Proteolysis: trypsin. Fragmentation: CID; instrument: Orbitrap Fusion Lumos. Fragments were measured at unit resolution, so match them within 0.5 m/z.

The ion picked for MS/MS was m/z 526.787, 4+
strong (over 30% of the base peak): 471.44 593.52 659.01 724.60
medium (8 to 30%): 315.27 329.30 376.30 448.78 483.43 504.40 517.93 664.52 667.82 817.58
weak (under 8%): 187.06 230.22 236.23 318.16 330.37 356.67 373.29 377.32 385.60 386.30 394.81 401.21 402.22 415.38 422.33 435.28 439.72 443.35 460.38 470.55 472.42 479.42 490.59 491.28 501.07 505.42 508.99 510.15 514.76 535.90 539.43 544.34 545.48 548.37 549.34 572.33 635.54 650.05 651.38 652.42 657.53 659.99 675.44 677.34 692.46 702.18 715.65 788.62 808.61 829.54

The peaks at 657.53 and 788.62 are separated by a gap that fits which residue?
That is a gap of 131.09, so it matches methionine (M) (residue mass 131.04).

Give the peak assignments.
435.28: y3
548.37: y4
635.54: y5
692.46: y6
829.54: y7
535.90: y9^2
593.52: y10^2
659.01: y11^2
724.60: y12^2
483.43: y12^3
817.58: y14^2
664.52: y15^3
471.44: b2
657.53: b4
329.30: b4^2
788.62: b5
517.93: b7^2
472.42: b2 13C

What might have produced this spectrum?
LK[TMT6plex]GEMMDLQHGSLFLR
Chance of being right: 0.99

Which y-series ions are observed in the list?
y3, y4, y5, y6, y7, y9, y10, y11, y12, y14 and y15.

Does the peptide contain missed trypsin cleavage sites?
1 missed, following K2.

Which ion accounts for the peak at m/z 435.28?
m/z 435.28 = y3; the last 3 residues (FLR), charge 1+.